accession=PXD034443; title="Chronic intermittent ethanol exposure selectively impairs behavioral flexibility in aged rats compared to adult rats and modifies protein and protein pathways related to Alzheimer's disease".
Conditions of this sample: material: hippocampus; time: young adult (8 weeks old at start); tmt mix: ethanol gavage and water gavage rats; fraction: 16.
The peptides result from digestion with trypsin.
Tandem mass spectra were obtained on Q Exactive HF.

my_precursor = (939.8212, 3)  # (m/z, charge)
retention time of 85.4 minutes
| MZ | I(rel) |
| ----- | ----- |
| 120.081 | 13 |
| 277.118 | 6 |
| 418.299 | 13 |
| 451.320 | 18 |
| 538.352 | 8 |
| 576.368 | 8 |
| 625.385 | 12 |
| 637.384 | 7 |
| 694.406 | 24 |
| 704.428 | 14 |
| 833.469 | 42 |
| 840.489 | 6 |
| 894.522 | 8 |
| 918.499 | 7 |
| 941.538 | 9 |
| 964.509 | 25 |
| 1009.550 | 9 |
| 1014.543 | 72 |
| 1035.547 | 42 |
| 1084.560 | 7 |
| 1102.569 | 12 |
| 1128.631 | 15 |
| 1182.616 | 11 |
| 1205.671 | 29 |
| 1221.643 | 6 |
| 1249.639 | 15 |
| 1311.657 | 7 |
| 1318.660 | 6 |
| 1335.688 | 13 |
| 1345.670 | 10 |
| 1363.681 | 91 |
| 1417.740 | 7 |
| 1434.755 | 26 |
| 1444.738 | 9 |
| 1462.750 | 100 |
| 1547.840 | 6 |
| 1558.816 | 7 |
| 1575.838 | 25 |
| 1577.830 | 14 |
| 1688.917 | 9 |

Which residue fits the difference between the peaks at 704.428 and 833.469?
The peaks are 129.041 apart, matching glutamate (E) with residue mass 129.043.

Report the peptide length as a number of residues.
Its length is 21 residues.

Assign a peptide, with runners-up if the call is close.
  [TMTpro]-SLAQEMAFEEATPVDSLGGEK[TMTpro] - 0.98

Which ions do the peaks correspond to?
120.08 -> imm. F; 451.32 -> y1; 576.37 -> b3; 637.38 -> y3; 694.41 -> y4; 704.43 -> b4; 833.47 -> b5; 894.52 -> y6; 964.51 -> b6; 1009.55 -> y7; 1035.55 -> b7; 1182.62 -> b8; 1205.67 -> y9; 1311.66 -> b9

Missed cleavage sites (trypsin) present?
Missed sites: 0.

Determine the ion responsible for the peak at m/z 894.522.
m/z 894.522: y6, the last 6 residues (SLGGEK), charge 1+.

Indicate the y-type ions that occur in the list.
y1, y3, y4, y6, y7 and y9.